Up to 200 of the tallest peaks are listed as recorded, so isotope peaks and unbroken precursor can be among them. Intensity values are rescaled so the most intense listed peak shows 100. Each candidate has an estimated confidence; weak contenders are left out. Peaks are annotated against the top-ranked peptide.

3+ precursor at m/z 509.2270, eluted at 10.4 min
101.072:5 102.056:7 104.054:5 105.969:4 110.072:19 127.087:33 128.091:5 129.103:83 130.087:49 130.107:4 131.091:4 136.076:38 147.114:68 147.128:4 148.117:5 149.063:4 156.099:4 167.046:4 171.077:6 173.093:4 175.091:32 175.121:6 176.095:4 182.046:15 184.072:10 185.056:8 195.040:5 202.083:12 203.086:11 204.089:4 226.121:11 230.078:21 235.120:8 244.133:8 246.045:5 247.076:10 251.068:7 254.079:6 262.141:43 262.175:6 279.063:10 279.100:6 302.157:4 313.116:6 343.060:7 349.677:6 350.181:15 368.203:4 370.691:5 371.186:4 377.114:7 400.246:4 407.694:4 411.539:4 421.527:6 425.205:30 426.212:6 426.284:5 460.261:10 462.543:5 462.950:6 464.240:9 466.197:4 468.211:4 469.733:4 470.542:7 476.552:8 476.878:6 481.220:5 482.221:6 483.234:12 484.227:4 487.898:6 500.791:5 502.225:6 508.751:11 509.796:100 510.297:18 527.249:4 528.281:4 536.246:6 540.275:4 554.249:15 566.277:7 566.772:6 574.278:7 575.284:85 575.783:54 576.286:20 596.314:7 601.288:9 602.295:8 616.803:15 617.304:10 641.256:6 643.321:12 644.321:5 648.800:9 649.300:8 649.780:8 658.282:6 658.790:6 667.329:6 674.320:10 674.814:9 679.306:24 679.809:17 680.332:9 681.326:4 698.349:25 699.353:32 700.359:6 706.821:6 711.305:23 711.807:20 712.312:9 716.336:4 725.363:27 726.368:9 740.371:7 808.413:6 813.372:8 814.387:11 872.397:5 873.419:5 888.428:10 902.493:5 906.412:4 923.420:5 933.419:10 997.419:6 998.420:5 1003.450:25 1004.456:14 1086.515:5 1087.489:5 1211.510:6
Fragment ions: 147.114 y1; 262.141 y2; 425.205 y3; 554.249 y4; 667.329 y5; 469.733 y7++; 575.284 y9++; 648.800 y10++; 230.078 b2; 377.114 b3; 129.103 y1-H2O; 130.087 y1-NH3; 244.133 y2-H2O; 566.277 y9-H2O++; 566.772 y9-NH3++; 616.803 y10-CH4SO++; 313.116 b3-CH4SO; 202.083 a2; 487.898 p-CH4SO+++; 368.203 int(PNR); 483.234 int(PNRD); 596.314 int(PNRDI); 725.363 int(PNRDIE); 102.056 imm. E; 104.054 imm. M; 136.076 imm. Y; 130.107 y1-H2O isotope; 131.091 y1-NH3 isotope; 148.117 y1 isotope; 426.212 y3 isotope; 575.783 y9++ isotope; 576.286 y9++ 2nd isotope; 617.304 y10-CH4SO++ isotope; 649.300 y10++ isotope; 726.368 int(PNRDIE) isotope
Putative peptide: NDM[Oxidation]PNRDIEYDK
ID confidence: 99%
Modifications: oxidation on M3 | Formula: C62H96N18O25S | Theoretical neutral mass: 1524.6515 Da | Precursor error: +5.0 ppm | Explained intensity: 42% | Backbone bonds with an ion: 8 of 11 | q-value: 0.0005 | Species: Saccharomyces cerevisiae | Observed mass: 1524.659 Da | Order not shown by the fragments: N1-D2, P4-N5, R6-D7

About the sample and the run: The sample analysed here came from Saccharomyces cerevisiae. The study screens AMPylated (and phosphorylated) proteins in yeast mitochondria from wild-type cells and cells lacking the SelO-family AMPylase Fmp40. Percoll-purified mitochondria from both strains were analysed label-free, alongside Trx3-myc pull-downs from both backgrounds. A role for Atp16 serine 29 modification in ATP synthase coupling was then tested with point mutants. Experimental condition: material: mitochondria; genotype: fmp40 deletion; method: Orbitrap Exploris 480, DDA positive mode. For digestion, trypsin was used. Fragmentation was carried out by HCD.